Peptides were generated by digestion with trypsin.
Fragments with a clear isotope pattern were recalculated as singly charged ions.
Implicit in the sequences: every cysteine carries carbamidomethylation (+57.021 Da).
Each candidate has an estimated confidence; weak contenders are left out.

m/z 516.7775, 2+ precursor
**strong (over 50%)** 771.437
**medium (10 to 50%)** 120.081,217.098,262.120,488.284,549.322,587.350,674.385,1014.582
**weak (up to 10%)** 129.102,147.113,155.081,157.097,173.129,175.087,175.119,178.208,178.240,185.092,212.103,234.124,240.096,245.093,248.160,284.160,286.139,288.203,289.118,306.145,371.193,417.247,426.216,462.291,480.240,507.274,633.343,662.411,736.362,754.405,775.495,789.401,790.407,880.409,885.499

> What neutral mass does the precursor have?
In daltons, 1031.540, from (m/z − 1.00728) × 2.

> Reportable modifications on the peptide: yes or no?
No modification to report.

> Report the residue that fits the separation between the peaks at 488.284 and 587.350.
Difference 99.066, in line with valine (V) (residue mass 99.068).

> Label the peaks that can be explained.
y7+ 771.437
y6+ 674.385
Imm-F 120.081
y5+ 587.350
b2+ 262.120
y4+ 488.284
y2+ 288.203
b2-NH3+ 245.093
internal PS 185.092
a2+ 234.124
y1+ 175.119
y3+ 417.247
internal PSV 284.160
internal PS-CO 157.097
internal NP 212.103
y7-NH3+ 754.405

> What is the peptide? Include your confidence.
FNPSVAEIR (0.99)